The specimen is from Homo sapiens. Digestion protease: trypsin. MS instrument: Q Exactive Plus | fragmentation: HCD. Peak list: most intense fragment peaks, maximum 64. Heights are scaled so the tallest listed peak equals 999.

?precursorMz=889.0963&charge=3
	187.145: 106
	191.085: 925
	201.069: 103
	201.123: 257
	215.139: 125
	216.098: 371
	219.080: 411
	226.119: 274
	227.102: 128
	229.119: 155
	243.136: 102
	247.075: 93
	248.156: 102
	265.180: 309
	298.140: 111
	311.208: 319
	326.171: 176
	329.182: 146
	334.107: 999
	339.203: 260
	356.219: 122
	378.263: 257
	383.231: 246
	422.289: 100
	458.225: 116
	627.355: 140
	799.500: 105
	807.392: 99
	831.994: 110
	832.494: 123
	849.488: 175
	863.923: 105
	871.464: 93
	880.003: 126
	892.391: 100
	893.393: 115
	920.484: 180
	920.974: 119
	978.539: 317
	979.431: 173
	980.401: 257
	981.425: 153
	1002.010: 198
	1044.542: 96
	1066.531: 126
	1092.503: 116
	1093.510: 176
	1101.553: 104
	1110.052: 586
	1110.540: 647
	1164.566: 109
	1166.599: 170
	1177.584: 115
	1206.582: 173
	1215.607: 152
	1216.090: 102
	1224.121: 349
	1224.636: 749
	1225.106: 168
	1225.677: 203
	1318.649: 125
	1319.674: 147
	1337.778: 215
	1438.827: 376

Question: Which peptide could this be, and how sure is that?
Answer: SMDLSEYIIR[+6.0201]GDDEEWNEVLNK[+4.0251]
Confidence: high, 99%

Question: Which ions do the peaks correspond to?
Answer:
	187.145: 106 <none>
	191.085: 925 <a2+>
	201.069: 103 <b2-H2O+>
	201.123: 257 <none>
	215.139: 125 <none>
	216.098: 371 <none>
	219.080: 411 <b2+>
	226.119: 274 <none>
	227.102: 128 <none>
	229.119: 155 <none>
	243.136: 102 <none>
	247.075: 93 <none>
	248.156: 102 <y2-NH3+>
	265.180: 309 <y2+>
	298.140: 111 <none>
	311.208: 319 <none>
	326.171: 176 <none>
	329.182: 146 <none>
	334.107: 999 <b3+>
	339.203: 260 <none>
	356.219: 122 <none>
	378.263: 257 <y3+>
	383.231: 246 <none>
	422.289: 100 <none>
	458.225: 116 <none>
	627.355: 140 <none>
	799.500: 105 <none>
	807.392: 99 <y13++>
	831.994: 110 <none>
	832.494: 123 <none>
	849.488: 175 <none>
	863.923: 105 <y14++>
	871.464: 93 <none>
	880.003: 126 <none>
	892.391: 100 <none>
	893.393: 115 <none>
	920.484: 180 <y15++>
	920.974: 119 <none>
	978.539: 317 <none>
	979.431: 173 <none>
	980.401: 257 <none>
	981.425: 153 <none>
	1002.010: 198 <y16++>
	1044.542: 96 <none>
	1066.531: 126 <y17++>
	1092.503: 116 <none>
	1093.510: 176 <none>
	1101.553: 104 <y18-NH3++>
	1110.052: 586 <y18++>
	1110.540: 647 <none>
	1164.566: 109 <y9+>
	1166.599: 170 <y19++>
	1177.584: 115 <none>
	1206.582: 173 <none>
	1215.607: 152 <y20-NH3++>
	1216.090: 102 <none>
	1224.121: 349 <y20++>
	1224.636: 749 <none>
	1225.106: 168 <none>
	1225.677: 203 <none>
	1318.649: 125 <none>
	1319.674: 147 <none>
	1337.778: 215 <none>
	1438.827: 376 <none>

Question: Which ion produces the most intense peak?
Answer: The annotation at m/z 334.107 is b3+, which stands for the first 3 residues (SMD), charge 1+.

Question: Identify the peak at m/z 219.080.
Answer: For m/z 219.080, the assignment is b2+: the first 2 residues (SM), charge 1+.